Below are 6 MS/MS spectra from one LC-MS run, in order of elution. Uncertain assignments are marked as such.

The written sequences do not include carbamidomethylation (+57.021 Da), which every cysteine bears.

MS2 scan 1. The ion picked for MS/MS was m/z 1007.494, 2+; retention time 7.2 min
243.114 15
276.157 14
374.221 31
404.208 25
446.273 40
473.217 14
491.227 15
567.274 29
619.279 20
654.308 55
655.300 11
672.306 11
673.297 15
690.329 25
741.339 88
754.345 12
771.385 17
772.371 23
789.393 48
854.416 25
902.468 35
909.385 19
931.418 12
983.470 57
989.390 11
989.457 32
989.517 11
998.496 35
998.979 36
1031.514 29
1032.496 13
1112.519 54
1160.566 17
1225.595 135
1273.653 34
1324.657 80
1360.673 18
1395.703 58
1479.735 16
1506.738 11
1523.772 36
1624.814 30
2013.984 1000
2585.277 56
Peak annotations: y2 = 276.157 | y3 = 404.208 | b5-H2O = 473.217 | b5 = 491.227 | y4 = 567.274 | b6 = 619.279 | y5 = 654.308 | b7-H2O = 672.306 | b7-NH3 = 673.297 | b7 = 690.329 | y6 = 741.339 | b8-H2O = 771.385 | b8-NH3 = 772.371 | b8 = 789.393 | y7 = 854.416 | b9 = 902.468 | y8 = 983.470 | precursor-H2O^2 = 998.496 | precursor-NH3^2 = 998.979 | b10 = 1031.514 | y9 = 1112.519 | b11 = 1160.566 | y10 = 1225.595 | b12 = 1273.653 | y11 = 1324.657 | b13 = 1360.673 | y12 = 1395.703 | y13-NH3 = 1506.738 | y13 = 1523.772 | y14 = 1624.814 | precursor = 2013.984
Call: GGQFTQAVLEEISSYQEK
Conf.: almost certain, 99%
Chemical formula: C88H136N22O32 | Explained intensity: 88% | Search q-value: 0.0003

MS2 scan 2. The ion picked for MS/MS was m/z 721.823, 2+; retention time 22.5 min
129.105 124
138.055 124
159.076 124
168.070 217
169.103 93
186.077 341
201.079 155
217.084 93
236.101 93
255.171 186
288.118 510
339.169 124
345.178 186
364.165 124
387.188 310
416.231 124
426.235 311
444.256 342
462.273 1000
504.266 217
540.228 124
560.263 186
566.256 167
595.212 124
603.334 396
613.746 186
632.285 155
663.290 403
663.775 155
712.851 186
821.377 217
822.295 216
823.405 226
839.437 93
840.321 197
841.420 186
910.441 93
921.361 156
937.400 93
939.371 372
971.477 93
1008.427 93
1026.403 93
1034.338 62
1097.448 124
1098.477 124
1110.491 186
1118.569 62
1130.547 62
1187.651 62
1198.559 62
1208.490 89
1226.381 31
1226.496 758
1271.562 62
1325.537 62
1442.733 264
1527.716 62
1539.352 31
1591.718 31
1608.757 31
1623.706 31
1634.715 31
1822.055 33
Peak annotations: b2 = 159.076 | internal-SAE = 288.118 | internal-SSAV = 345.178 | internal-VSAE = 387.188 | y5 = 504.266 | b6 = 595.212 | y6 = 603.334 | b9-H2O = 822.295 | b9 = 840.321 | b10-H3PO4 = 841.420 | b10-H2O = 921.361 | b10 = 939.371 | b11 = 1026.403 | b12 = 1097.448 | b13-H2O = 1208.490 | b13 = 1226.496 | b14 = 1325.537
Call: ASS(+79.97)PTASSAVSAEVV
Conf.: more likely than not, 65%
Other candidates: ASSPT(+79.97)ASSAVSAEVV [less likely, 25%]; ASSPTAS(+79.97)SAVSAEVV [less likely, 5%]
These differ only in where the modification sits.

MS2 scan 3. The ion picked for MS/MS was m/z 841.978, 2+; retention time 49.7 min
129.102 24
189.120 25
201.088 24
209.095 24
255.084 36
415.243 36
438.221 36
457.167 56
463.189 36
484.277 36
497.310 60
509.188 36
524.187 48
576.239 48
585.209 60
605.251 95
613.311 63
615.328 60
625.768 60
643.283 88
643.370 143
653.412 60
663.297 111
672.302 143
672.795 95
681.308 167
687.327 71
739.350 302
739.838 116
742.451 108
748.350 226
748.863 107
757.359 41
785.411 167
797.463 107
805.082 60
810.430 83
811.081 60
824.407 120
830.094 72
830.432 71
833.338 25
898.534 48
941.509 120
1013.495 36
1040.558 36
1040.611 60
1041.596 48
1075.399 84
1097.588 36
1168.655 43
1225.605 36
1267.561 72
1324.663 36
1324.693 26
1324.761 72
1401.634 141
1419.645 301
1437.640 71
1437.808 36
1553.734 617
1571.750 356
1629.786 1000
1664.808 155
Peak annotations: y2 = 189.120 | b4 = 415.243 | y8 = 643.370 | y9 = 742.451 | b8 = 785.411 | y11 = 898.534 | b10 = 941.509 | y13 = 1040.611 | b12 = 1097.588 | b13 = 1168.655 | b16 = 1437.808
Call: VLMAEVAAGVVGAGVLGVA
Conf.: highly likely, 90%
Chemical formula: C75H131N19O22S | Explained intensity: 12% | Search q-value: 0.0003 | Specificity: one end was not made by the enzyme

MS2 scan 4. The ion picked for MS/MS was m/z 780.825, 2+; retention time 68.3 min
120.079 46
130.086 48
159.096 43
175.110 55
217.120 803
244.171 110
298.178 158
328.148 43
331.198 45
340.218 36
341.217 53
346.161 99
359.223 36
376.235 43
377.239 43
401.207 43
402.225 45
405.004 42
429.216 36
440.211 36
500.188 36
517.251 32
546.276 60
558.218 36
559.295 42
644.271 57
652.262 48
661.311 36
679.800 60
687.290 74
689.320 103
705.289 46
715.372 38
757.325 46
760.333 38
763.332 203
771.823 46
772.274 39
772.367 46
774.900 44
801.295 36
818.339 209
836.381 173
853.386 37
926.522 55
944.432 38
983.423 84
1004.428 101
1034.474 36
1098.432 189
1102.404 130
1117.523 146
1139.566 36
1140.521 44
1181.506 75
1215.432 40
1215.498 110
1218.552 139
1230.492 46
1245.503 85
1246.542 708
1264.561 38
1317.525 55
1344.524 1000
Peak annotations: Imm-F = 120.079 | y2 = 217.120 | y3-H2O = 328.148 | y3 = 346.161 | internal-WLE = 429.216 | precursor-H2O^2 = 771.823 | b6 = 801.295 | b7-H3PO4 = 818.339 | b8-H3PO4 = 1004.428 | b8 = 1102.404 | b9-H3PO4 = 1117.523 | b9 = 1215.498 | b10-H3PO4 = 1246.542 | b10 = 1344.524
Call: S(+79.97)FSDRQDWLEPT
Conf.: about even, 40%
Other candidates: SFS(+79.97)DRQDWLEPT [less likely, 20%]
These differ only in where the modification sits.

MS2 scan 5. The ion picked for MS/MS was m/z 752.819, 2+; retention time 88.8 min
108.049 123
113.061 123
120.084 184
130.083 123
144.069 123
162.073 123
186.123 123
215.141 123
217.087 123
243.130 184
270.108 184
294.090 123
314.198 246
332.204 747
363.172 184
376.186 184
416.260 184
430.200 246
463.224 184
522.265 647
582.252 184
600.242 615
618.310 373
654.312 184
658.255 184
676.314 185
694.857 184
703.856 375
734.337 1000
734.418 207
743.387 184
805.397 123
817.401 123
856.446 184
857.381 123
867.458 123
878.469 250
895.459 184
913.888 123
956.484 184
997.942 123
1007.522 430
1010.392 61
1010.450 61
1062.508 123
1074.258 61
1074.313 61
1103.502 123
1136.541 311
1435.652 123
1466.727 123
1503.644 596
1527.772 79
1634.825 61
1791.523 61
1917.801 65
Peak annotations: b3-H3PO4 = 270.108 | y3 = 416.260 | y5 = 618.310 | y7 = 878.469 | y8 = 1007.522 | b10-H3PO4 = 1103.502 | y9 = 1136.541
Call: S(+79.97)AEEEFLDSLQR with an M+1 precursor
Conf.: highly likely, 90%
Chemical formula: C60H95N16O27P | Explained intensity: 16% | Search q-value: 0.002

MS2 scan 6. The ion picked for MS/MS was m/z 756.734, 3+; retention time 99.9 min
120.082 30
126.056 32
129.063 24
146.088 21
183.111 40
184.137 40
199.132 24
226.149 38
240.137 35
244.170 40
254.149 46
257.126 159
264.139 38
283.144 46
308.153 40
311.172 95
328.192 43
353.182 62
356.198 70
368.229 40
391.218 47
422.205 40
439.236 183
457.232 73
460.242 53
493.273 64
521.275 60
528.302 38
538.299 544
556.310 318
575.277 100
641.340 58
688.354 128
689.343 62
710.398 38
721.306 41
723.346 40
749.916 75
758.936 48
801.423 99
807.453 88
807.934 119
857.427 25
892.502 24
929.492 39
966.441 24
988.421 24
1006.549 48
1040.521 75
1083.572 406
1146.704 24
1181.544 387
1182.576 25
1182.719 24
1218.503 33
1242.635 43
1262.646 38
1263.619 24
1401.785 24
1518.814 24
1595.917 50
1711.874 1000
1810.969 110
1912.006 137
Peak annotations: internal-APA = 240.137 | b3 = 257.126 | internal-APAA = 311.172 | internal-PPSA = 353.182 | b4 = 356.198 | b5-H2O = 439.236 | b5 = 457.232 | internal-PPSAPA = 521.275 | b6-H2O = 538.299 | b6 = 556.310 | y15-H3PO4^2 = 710.398 | y6 = 723.346 | y16-H3PO4^2 = 758.936 | y17-H3PO4^2 = 807.453 | y12 = 1262.646 | y17 = 1711.874 | y18 = 1810.969 | y19 = 1912.006
Call: AGQVTVPPPSAPAAATKPSS(+79.97)PKK with an M+1 precursor
Conf.: more likely than not, 65%
Other candidates: AGQVTVPPPSAPAAATKPS(+79.97)SPKK with an M+1 precursor [less likely, 20%]
These differ only in where the modification sits.

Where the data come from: The study looks for phosphoproteins that act downstream of SnRK2 protein kinases in abscisic acid (ABA) signalling in the moss Physcomitrella patens. Phosphoproteomes of a SnRK2 quadruple knockout mutant were measured by label-free LC-MS/MS, presumably alongside wild type. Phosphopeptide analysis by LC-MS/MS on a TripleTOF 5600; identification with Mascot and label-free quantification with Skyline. The digesting enzyme was trypsin. The mass spectrometer was TripleTOF 5600.